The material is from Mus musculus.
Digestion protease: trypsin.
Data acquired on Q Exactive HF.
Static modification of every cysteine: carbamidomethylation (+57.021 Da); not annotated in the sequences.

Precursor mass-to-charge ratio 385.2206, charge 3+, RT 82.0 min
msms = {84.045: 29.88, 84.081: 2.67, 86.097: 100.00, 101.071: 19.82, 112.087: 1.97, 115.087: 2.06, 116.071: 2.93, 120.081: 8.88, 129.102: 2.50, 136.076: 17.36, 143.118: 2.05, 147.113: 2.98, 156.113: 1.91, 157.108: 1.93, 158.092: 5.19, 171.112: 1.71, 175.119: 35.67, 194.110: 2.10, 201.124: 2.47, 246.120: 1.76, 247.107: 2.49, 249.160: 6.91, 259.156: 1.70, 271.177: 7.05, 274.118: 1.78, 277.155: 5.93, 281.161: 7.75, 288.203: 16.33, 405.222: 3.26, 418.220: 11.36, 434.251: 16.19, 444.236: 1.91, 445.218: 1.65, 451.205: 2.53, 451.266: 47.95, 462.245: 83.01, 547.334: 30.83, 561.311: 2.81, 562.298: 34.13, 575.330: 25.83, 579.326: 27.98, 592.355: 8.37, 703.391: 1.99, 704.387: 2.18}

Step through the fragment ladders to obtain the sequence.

Neutral precursor mass: 1152.640 Da, from m/z 385.2206 at charge 3+.

y fragments, read from the C-terminus, starting with one water and one proton (19.018):
y1 175.119: +156.101 = R
y2 288.203: +113.084 = L/I
y3 451.266: +163.063 = Y
y4 579.326: +128.060 = Q
Spacing between the final y ion and MH+: 574.32 = a gap, not read here

b ions: N-terminus first, starting mass one proton (1.007):
b(n) 405.222: +404.215 = a gap, not read here
b(n) 462.245: +57.023 = G
b(n) 575.330: +113.085 = L/I
b(n) 703.391: +128.061 = Q
(MH+ - H2O) less the final b ion: 432.25 = a gap, not read here

Result: [404.215]GLQYLR, incomplete where a mass is shown. L stands for leucine or isoleucine, which have the same mass.

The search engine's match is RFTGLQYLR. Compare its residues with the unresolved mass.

Gap 404.215 -> RFT (404.217)
Calculated mass 1152.640 Da; observed 1152.640 Da.

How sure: 0.99
Identified fragments:
* 84.045 = imm(Q-NH3)
* 86.097 = imm(L/I)
* 101.071 = imm(Q)
* 112.087 = imm(R-NH3)
* 120.081 = imm(F)
* 136.076 = imm(Y)
* 143.118 = internal-GL-CO
* 157.108 = y1-H2O
* 158.092 = y1-NH3
* 171.112 = internal-GL
* 175.119 = y1
* 194.110 = b3-H2O(2+)
* 249.160 = internal-YL-CO
* 271.177 = y2-NH3
* 277.155 = internal-YL
* 288.203 = y2
* 405.222 = b3
* 434.251 = a4
* 444.236 = b4-H2O
* 445.218 = b4-NH3
* 451.266 = y3
* 462.245 = b4
* 547.334 = a5
* 561.311 = y4-H2O
* 562.298 = y4-NH3
* 575.330 = b5
* 579.326 = y4
* 703.391 = b6